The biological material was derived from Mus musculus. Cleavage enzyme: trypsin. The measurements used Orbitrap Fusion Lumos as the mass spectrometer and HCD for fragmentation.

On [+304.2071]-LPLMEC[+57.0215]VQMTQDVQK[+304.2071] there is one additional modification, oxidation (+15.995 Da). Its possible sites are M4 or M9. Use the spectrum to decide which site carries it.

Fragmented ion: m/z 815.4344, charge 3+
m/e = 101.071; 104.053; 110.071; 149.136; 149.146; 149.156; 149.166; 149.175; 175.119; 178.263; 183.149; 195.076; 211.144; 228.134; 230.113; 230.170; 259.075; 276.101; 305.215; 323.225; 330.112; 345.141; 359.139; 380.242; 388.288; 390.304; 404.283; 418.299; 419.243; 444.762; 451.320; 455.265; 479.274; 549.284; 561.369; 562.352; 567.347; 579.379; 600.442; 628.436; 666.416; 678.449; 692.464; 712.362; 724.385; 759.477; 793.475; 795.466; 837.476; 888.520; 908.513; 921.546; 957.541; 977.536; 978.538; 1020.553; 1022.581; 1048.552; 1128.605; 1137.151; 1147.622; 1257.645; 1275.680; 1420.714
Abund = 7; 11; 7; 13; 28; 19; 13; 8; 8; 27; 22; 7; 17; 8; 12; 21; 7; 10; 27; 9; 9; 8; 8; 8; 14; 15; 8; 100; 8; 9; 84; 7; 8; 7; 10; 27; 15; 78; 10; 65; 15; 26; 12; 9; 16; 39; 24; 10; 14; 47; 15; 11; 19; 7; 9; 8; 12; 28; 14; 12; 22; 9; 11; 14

The site that agrees with b4 at 759.477, b5 at 888.520 and b6 at 1048.552 is M9 and not M4. The modified residue is M9: [+304.2071]-LPLMEC[+57.0215]VQM[+15.9949]TQDVQK[+304.2071].

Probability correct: 0.99
Fragment assignments: 451.32 y1 +K[+304.2071]; 579.38 y2 +Q; 678.45 y3 +V; 793.48 y4 +D; 1022.58 y6 +TQ; 418.30 b1 +[+304.2071]-L; 628.44 b3 +PL; 759.48 b4 +M; 888.52 b5 +E; 1048.55 b6 +C[+57.0215]; 1147.62 b7 +V; 1275.68 b8 +Q; 561.37 y2-H2O; 562.35 y2-NH3; 390.30 a1; 600.44 a3; 1020.55 a6; 183.15 internal-PL-CO; 211.14 internal-PL; 228.13 internal-VQ; 230.11 internal-TQ; 276.10 internal-QM[+15.9949]; 345.14 internal-TQD; 101.07 imm(Q); 104.05 imm(M); 305.22 tag ion
Looks chimeric with: [+304.2071]-VYVGNASVAQDITQLQK[+304.2071] (3+, m/z 814.80): 567.35 b2; 666.42 b3; 692.46 y3; 837.48 b5; 908.51 b6